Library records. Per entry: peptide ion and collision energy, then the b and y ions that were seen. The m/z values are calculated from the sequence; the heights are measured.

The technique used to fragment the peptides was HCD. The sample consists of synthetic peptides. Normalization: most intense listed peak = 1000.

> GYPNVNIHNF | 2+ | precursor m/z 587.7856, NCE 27
m=477.743;h=1000 y8++
m=954.479;h=190 y8
m=857.426;h=90 y7
m=417.188;h=80 y3
m=743.383;h=80 y6
m=644.315;h=70 y5
m=280.129;h=40 y2
m=221.092;h=30 b2
m=166.086;h=20 y1
m=530.272;h=20 y4

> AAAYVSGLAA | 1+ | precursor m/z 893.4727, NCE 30
m=377.182;h=1000 b4
m=214.119;h=890 b3
m=476.250;h=440 b5
m=620.304;h=380 b7
m=733.388;h=330 b8
m=563.282;h=310 b6
m=143.081;h=150 b2
m=161.092;h=130 y2
m=804.425;h=110 b9
m=418.230;h=100 y5
m=517.298;h=100 y6
m=274.176;h=70 y3

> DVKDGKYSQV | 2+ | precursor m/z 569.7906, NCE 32
m=462.743;h=1000 y8++
m=796.384;h=689 y7
m=924.479;h=446 y8
m=512.277;h=351 y9++
m=681.357;h=270 y6
m=215.103;h=189 b2
m=458.225;h=176 b4
m=246.145;h=108 y2
m=511.251;h=95 b9++
m=333.177;h=81 y3
m=643.341;h=81 b6
m=806.404;h=81 b7
m=118.086;h=68 y1
m=343.198;h=68 b3
m=496.240;h=68 y4
m=893.436;h=68 b8
m=447.222;h=54 b8++
m=515.246;h=41 b5
m=624.335;h=41 y5
m=403.706;h=27 b7++
m=1021.495;h=27 b9

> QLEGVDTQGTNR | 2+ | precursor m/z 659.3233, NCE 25
m=791.364;h=1000 y7
m=1076.497;h=550 y10
m=947.454;h=450 y9
m=676.337;h=320 y6
m=447.231;h=300 y4
m=242.150;h=280 b2
m=575.290;h=160 y5
m=371.193;h=140 b3
m=642.309;h=120 b6
m=538.752;h=100 y10++
m=890.433;h=100 y8
m=527.282;h=70 b5
m=289.162;h=50 y2
m=390.210;h=40 y3
m=474.231;h=40 y9++
m=595.294;h=40 y11++
m=175.119;h=30 y1
m=428.214;h=30 b4
m=1189.581;h=30 y11
m=396.186;h=10 y7++
m=445.720;h=10 y8++

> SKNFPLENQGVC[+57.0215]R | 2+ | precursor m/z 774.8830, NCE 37
m=1072.520;h=1000 y9
m=216.134;h=200 b2
m=1219.589;h=200 y10
m=733.341;h=170 y6
m=1333.632;h=160 y11
m=330.177;h=140 b3
m=175.119;h=120 y1
m=862.384;h=120 y7
m=975.468;h=100 y8
m=536.764;h=60 y9++
m=477.246;h=50 b4
m=491.239;h=30 y4
m=619.298;h=30 y5
m=335.150;h=20 y2